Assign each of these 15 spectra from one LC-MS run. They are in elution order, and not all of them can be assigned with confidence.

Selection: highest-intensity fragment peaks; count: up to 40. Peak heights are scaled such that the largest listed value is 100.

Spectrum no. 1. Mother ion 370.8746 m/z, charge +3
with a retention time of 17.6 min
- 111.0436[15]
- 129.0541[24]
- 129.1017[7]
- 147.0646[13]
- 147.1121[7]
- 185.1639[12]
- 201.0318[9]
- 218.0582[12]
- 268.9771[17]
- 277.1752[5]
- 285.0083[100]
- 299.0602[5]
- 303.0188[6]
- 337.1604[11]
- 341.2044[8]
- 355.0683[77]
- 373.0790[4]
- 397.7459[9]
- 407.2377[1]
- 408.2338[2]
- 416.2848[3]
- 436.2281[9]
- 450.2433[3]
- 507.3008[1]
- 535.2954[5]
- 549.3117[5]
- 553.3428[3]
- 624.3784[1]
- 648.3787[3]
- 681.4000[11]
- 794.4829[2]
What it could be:
* GC[+57.0215]VLGAHAVVK - 99%
Modifications: carbamidomethylation on C2
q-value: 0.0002
Order taken from the database: G1-C2, A8-V10
Peak annotations: 129.10: y1-H2O+, 147.11: y1+, 218.06: b2+, 277.18: y5++, 341.20: y7++, 397.75: y8++, 416.28: y4+, 553.34: y5+, 624.38: y6+, 681.40: y7+, 794.48: y8+

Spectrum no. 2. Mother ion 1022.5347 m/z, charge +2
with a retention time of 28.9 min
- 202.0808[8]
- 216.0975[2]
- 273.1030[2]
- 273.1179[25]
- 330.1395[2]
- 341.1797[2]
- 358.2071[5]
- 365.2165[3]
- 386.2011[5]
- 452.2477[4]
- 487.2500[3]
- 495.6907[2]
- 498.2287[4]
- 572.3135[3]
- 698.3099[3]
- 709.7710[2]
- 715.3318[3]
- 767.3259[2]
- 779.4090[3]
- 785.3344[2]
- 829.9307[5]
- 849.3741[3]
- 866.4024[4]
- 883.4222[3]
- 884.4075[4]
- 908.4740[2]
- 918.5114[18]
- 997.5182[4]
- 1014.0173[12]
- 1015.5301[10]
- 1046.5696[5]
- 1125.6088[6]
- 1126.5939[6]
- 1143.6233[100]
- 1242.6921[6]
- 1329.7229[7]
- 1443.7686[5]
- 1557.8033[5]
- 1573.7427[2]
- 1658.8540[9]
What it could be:
* SNAITNNSVPGAPNRVSFAK - 99%
Modifications: none
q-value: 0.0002
Order taken from the database: S1-N2, G11-A12, P13-V16, F18-K20
Peak annotations: 202.08: b2+, 216.10: internal-TN, 273.12: b3+, 330.14: internal-TNN, 341.18: internal-SVPG, 358.21: a4+, 365.22: y3+, 386.20: b4+, 452.25: y4+, 487.25: b5+, 572.31: y11++, 698.31: b7-NH3+, 715.33: b7+, 779.41: y15++, 785.33: b8-NH3+, 829.93: y16++, 883.42: b9-H2O+, 884.41: b9-NH3+, 918.51: y8+, 1014.02: p-NH3++, 1046.57: y10+, 1125.61: y11-H2O+, 1126.59: y11-NH3+, 1143.62: y11+, 1242.69: y12+, 1329.72: y13+, 1443.77: y14+, 1557.80: y15+, 1658.85: y16+

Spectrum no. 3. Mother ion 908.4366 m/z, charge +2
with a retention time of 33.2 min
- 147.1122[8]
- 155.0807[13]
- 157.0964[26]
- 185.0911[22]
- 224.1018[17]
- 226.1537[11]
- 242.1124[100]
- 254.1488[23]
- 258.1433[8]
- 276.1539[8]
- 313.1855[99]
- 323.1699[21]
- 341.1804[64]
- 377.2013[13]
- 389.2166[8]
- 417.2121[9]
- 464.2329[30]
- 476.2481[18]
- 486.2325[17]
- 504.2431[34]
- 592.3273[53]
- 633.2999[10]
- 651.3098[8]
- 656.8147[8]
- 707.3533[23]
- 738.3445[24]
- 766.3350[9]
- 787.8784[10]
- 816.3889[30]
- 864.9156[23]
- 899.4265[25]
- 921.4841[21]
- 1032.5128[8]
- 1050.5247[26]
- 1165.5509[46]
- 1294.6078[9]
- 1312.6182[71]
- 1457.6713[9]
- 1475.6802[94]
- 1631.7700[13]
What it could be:
* SPGVYFDETIDKSTEK - 99%
Modifications: none
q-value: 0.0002
Order taken from the database: T9-I10
Peak annotations: 147.11: y1+, 155.08: internal-PG, 157.10: a2+, 185.09: b2+, 224.10: b3-H2O+, 242.11: b3+, 254.15: internal-PGV, 258.14: y2-H2O+, 276.15: y2+, 313.19: a4+, 323.17: b4-H2O+, 341.18: b4+, 377.20: y3+, 417.21: internal-PGVY, 464.23: y4+, 476.25: a5+, 486.23: b5-H2O+, 504.24: b5+, 592.33: y5+, 633.30: b6-H2O+, 651.31: b6+, 656.81: y11++, 707.35: y6+, 738.34: y12++, 766.34: b7+, 787.88: y13++, 816.39: y14++, 864.92: y15++, 899.43: p-H2O++, 921.48: y8+, 1032.51: y9-H2O+, 1050.52: y9+, 1165.55: y10+, 1294.61: y11-H2O+, 1312.62: y11+, 1457.67: y12-H2O+, 1475.68: y12+, 1631.77: y14+

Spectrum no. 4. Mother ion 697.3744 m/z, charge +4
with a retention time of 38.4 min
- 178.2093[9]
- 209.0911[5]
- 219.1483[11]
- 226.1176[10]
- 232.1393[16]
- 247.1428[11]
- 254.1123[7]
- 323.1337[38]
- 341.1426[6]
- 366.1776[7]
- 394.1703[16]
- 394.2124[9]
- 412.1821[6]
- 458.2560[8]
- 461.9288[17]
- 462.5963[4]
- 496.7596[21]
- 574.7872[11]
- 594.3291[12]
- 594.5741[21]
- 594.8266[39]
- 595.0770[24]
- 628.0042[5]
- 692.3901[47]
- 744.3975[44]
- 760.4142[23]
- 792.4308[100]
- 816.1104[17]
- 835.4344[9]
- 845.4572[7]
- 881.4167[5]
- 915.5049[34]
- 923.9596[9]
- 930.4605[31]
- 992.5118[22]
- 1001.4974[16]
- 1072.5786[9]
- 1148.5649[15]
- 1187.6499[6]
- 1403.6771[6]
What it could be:
* [-17.0265]-QAASAPPLRELGNDPVSGKPMVIKDGR - 90%
Modifications: cyclisation to pyroglutamate on the N-terminus
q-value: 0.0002
Order taken from the database: Q1-A3, P6-L11, G12-D14, P15-V16, S17-K19, P20-D25, G26-R27
Peak annotations: 226.12: a3+, 232.14: y2+, 254.11: b3+, 323.13: b4-H2O+, 341.14: b4+, 394.17: b5-H2O+, 412.18: b5+, 458.26: y8++, 461.93: y13+++, 594.33: y11++, 692.39: y13++, 792.43: y22+++, 816.11: y23+++, 835.43: y16++, 915.50: y8+, 1187.65: y11+, 1403.68: b14+
Likely co-fragmented peptide: FVFAGEPTTVGNR, 2+, precursor 697.86. Ions: 247.14: b2+, 394.21: b3+, 744.40: y7+, 930.46: y9+, 1001.50: y10+, 1148.56: y11+

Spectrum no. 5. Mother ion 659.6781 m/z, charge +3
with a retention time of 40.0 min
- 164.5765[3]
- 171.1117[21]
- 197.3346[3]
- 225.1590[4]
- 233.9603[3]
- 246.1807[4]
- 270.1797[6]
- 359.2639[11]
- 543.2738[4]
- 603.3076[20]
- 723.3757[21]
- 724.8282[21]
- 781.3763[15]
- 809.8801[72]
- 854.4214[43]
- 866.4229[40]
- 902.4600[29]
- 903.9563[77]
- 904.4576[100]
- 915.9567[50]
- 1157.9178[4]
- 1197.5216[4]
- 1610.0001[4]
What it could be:
* AVVFDDRWASAREDLVK - 90%
Modifications: none
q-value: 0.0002
Order taken from the database: A1-V2, F4-D5, D6-D14
Peak annotations: 171.11: b2+, 246.18: y2+, 270.18: b3+, 359.26: y3+, 723.38: y12++, 809.88: b14++, 854.42: y14++, 866.42: b15++, 903.96: y15++, 904.46: y15++ iso1, 915.96: b16++

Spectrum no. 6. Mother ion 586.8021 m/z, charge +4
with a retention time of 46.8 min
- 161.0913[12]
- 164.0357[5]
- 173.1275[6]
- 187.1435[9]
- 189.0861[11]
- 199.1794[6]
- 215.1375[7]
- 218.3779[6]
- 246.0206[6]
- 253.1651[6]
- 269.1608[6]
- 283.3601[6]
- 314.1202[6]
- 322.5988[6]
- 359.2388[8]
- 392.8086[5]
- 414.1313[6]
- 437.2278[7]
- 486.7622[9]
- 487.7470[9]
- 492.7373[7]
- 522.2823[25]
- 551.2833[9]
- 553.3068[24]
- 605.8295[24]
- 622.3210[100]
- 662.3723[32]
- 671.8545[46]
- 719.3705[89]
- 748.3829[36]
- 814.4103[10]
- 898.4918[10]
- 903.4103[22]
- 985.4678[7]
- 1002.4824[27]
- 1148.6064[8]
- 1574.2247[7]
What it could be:
* TSSGDRLDAVVAEAVAGDRDALR - 90%
Modifications: none
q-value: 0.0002
Order taken from the database: S3-A9, A12-E13, A16-D20, A21-R23
Peak annotations: 161.09: a2+, 189.09: b2+, 359.24: y3+, 437.23: y8++, 486.76: y9++, 492.74: b10-H2O++, 522.28: y10++, 551.28: b11++, 622.32: y12++, 671.85: y13++, 719.37: y21+++, 748.38: y22+++, 903.41: b9+, 1002.48: b10+

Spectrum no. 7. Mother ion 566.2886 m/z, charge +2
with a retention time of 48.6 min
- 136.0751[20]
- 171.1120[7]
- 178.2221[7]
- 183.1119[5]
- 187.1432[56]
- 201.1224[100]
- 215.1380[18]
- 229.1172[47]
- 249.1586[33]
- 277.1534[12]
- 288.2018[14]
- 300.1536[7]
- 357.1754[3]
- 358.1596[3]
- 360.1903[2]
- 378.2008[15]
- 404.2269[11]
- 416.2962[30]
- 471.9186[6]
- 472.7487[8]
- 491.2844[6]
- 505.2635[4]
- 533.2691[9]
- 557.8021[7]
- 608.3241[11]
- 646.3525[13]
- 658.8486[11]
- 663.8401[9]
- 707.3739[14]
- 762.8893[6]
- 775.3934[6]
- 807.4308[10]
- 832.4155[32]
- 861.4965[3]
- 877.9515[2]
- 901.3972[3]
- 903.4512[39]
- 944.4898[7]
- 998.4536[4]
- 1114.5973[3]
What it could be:
* DLAGEIEWAK - 99%
Modifications: none
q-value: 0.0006
Order taken from the database: D1-L2, W8-K10
Peak annotations: 201.12: a2+, 229.12: b2+, 300.15: b3+, 357.18: b4+, 404.23: y3+, 533.27: y4+, 646.35: y5+, 775.39: y6+, 832.42: y7+, 903.45: y8+
Likely co-fragmented peptide: TIYILDEPTTGLHFEDIRK, 4+, precursor 566.05. Ions: 215.14: b2+, 378.20: b3+, 416.30: y3+, 491.28: b4+, 807.43: y6+, 944.49: y7+, 1114.60: y9+

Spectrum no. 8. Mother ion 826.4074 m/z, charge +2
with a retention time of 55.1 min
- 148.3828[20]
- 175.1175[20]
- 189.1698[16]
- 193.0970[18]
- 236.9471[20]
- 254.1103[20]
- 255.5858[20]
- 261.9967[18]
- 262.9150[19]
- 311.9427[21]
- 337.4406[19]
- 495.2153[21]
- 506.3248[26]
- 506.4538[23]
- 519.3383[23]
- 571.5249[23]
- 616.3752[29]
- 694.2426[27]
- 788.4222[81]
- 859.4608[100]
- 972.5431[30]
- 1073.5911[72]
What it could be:
* GYDGWTLAGDTAGLVR - 90%
Modifications: none
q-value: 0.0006
Order taken from the database: G1-W5, G9-D10, T11-V15
Peak annotations: 175.12: y1+, 193.10: a2+, 616.38: y6+, 788.42: y8+, 859.46: y9+, 972.54: y10+, 1073.59: y11+

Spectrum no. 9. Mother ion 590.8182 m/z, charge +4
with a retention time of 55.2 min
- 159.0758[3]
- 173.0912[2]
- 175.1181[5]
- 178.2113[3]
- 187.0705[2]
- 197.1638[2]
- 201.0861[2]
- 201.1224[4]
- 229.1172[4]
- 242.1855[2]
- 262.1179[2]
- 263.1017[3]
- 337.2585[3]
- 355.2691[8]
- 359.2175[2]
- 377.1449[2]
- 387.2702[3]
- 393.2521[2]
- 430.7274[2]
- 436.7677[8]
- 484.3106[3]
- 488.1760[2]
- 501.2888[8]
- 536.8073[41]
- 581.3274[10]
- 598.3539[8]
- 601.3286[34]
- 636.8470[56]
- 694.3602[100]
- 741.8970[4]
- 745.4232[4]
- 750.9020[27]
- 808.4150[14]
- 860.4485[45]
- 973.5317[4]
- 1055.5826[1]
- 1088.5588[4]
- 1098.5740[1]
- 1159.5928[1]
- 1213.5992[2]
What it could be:
* KLIENFDIDAEAESLREVIR - 99%
Modifications: none
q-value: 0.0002
Order taken from the database: K1-L2, L15-E17, V18-I19
Peak annotations: 159.08: internal-DA-CO, 173.09: internal-AE-CO, 175.12: y1+, 187.07: internal-DA, 201.09: internal-AE, 201.12: internal-SL, 229.12: internal-DI, 242.19: b2+, 262.12: internal-NF, 263.10: internal-FD, 337.26: b3-H2O+, 355.27: b3+, 377.14: internal-NFD, 387.27: y3+, 393.25: y6++, 430.73: b7++, 436.77: y7++, 484.31: b4+, 501.29: y8++, 536.81: y9++, 581.33: b5-NH3+, 598.35: b5+, 601.33: y10++, 636.85: y11++, 694.36: y12++, 741.90: y13-H2O++, 745.42: b6+, 750.90: y13++, 808.42: y14++, 860.45: b7+, 973.53: b8+, 1055.58: y9-NH3+, 1088.56: b9+, 1159.59: b10+

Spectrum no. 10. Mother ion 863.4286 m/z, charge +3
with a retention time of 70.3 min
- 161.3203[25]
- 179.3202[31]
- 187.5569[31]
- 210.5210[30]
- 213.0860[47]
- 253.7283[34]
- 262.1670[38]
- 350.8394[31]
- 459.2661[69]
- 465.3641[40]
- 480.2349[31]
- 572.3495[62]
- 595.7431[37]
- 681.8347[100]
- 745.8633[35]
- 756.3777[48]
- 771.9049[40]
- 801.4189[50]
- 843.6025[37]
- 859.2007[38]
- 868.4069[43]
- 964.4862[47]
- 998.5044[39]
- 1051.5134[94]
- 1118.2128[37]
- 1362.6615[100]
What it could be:
* AEVEDLVLEEVPDVSYNDIGGLGR - 90%
Modifications: none
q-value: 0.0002
Order taken from the database: A1-V7, L8-E9, E10-V11, P12-V14, N17-D18, G20-R24
Peak annotations: 213.09: internal-PD, 459.27: y5+, 572.35: y6+, 681.83: y13++, 756.38: b7+, 801.42: y8+, 964.49: y9+, 998.50: b9+, 1051.51: y10+, 1362.66: y13+

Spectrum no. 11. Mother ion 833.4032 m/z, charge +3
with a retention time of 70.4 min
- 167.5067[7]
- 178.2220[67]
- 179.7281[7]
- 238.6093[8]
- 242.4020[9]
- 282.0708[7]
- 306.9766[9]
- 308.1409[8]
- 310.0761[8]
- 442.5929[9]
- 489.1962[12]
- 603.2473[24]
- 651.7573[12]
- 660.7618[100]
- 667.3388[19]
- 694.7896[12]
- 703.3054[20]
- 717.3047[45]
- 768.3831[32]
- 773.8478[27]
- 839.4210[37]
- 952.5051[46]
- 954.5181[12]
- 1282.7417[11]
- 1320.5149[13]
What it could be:
* AGGHHSWEDLDDLLLATYSELR - 90%
Modifications: none
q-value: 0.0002
Order taken from the database: A1-D9, L10-D11, Y18-R22
Peak annotations: 489.20: b9++, 603.25: b11++, 651.76: b12-H2O++, 660.76: b12++, 667.34: y5+, 717.30: b13++, 768.38: y6+, 773.85: b14++, 839.42: y7+, 952.51: y8+, 1320.51: b12+

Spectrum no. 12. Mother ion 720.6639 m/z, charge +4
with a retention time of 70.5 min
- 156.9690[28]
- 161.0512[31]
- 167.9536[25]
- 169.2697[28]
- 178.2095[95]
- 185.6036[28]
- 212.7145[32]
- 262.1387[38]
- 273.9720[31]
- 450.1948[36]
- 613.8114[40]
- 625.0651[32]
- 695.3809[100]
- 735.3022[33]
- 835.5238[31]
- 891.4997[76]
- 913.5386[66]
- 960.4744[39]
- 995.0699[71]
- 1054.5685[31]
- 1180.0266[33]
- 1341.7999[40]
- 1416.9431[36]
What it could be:
* RPLVNDPVYGSQLVTQLVNKVLLEGK - 60%
Peak annotations: 695.38: b6+, 891.50: b8+, 913.54: y17++, 995.07: y18++, 1054.57: b9+, 1341.80: y12+

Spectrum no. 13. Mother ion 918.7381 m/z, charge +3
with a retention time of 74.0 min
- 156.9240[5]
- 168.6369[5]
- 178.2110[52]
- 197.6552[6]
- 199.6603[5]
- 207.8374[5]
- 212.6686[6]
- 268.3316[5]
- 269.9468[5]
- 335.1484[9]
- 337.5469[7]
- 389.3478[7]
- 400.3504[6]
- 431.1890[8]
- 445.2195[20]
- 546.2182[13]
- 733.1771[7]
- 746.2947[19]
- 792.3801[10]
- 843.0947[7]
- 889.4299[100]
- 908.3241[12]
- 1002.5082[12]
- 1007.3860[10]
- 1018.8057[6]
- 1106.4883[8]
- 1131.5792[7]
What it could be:
* TDNGEEFDVPFADDAEIPGTWLC[+57.0215]R - 90%
Modifications: carbamidomethylation on C23
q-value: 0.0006
Order taken from the database: T1-D8, P10-E16, G19-L22, C23-R24
Peak annotations: 335.15: y2+, 431.19: internal-PFAD, 445.22: y7++, 546.22: internal-PFADD, 792.38: y6+, 889.43: y7+, 908.32: b8+, 1002.51: y8+, 1007.39: b9+

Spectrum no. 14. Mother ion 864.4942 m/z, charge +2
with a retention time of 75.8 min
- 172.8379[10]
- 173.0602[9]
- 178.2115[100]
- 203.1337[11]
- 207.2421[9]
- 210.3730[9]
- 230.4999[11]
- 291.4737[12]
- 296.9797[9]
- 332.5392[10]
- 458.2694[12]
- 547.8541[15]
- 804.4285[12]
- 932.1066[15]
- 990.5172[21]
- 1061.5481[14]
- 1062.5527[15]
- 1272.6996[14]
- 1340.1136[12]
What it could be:
* VVIELLAWQFASPVR - 90%
Modifications: none
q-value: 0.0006
Order taken from the database: V1-L6, Q9-A11, S12-R15
Peak annotations: 458.27: y4+, 804.43: y7+, 990.52: y8+, 1061.55: y9+, 1062.55: y9+ iso1

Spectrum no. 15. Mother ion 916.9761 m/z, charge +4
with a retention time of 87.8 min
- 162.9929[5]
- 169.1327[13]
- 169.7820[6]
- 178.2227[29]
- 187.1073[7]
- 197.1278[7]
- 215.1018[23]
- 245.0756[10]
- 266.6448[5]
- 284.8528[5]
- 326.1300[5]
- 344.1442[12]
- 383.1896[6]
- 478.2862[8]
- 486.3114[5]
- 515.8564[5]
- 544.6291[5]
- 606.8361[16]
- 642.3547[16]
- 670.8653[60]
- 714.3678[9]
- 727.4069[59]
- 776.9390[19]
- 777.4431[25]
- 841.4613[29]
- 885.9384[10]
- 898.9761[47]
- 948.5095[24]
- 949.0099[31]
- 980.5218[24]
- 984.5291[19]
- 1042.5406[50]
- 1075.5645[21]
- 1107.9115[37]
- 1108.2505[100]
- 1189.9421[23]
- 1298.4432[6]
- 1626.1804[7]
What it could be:
* VDEPVGELLDRFEQAAVDEVLGAGAEPVEVLSRR - 90%
Modifications: none
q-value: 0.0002
Order taken from the database: V1-D2, G6-E7, L8-A16, G24-E26, P27-R34
Peak annotations: 169.13: internal-PV-CO, 187.11: a2+, 197.13: internal-PV, 215.10: b2+, 245.08: internal-DE, 326.13: b3-H2O+, 344.14: b3+, 383.19: internal-EPVG, 478.29: y8++, 606.84: y11++, 642.35: y12++, 670.87: y13++, 727.41: y14++, 776.94: y15++, 777.44: y15++ iso1, 841.46: y16++, 898.98: y17++, 948.51: y18++, 949.01: y18++ iso1, 980.52: y27+++, 1042.54: y29+++, 1075.56: y30+++, 1107.91: y31+++, 1108.25: y31+++ iso1

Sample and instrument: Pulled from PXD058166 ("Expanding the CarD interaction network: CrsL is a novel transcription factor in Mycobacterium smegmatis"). Sample origin: Mycolicibacterium smegmatis. FLAG pull-downs were used to find interaction partners of the essential transcription factor CarD and of ApeB in Mycobacterium smegmatis. Eluates from CarD-FLAG, ApeB-FLAG and untagged wild-type strains were analysed at exponential and stationary growth phase, one run each. Conditions of this sample: material: cells; genotype: CarD-FLAG; treatment: anhydrotetracycline induction; dose: 1 ng/mL anhydrotetracycline; time: exponential phase (6 h); medium: Middlebrook 7H9 with 0.2% glycerol and 0.05% Tween 80; extract: anti-FLAG immunoprecipitation eluate. Proteolytic enzyme: trypsin. Spectra from Orbitrap Fusion Lumos, fragmentation method HCD.